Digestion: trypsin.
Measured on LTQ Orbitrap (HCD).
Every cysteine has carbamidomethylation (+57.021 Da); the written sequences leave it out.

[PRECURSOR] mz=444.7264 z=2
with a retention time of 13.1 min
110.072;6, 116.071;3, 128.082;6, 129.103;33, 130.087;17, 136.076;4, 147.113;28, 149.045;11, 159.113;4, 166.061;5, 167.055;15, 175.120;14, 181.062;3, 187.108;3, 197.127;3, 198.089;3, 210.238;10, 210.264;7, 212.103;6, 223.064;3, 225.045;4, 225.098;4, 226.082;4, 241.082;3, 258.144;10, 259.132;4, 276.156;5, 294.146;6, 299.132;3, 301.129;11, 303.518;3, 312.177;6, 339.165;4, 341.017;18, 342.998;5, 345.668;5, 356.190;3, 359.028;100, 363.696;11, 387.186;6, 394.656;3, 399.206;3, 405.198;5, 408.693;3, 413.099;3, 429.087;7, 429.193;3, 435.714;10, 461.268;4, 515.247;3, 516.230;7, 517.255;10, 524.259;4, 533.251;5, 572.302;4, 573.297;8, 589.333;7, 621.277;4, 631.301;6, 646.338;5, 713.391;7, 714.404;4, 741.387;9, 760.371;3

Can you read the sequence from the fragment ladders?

For precursor m/z 444.7264 and charge 2+: neutral mass 887.438 Da.

y series, read from the C-terminus, starting from water plus a proton (19.018):
y1 147.113: +128.095 = K
y2 276.156: +129.043 = E
y3 405.198: +129.042 = E
y4 533.251: +128.053 = Q
y5 646.338: +113.087 = L/I
y6 760.371: +114.033 = N
The gap from the last y ion to the whole peptide (MH+) is 128.07, which corresponds to Q

The peptide matched here is QNLQEEK; its mass is calculated as 887.435 Da. The mass differences alone cannot distinguish L from I.

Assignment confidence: 99%
Annotated peaks:
129.103	y1-H2O
130.087	y1-NH3
147.113	y1
225.098	b2-H2O
226.082	b2-NH3
258.144	y2-H2O
259.132	y2-NH3
276.156	y2
339.165	b3-NH3
356.190	b3
387.186	y3-H2O
405.198	y3
435.714	precursor-H2O²⁺
515.247	y4-H2O
516.230	y4-NH3
533.251	y4
646.338	y5
760.371	y6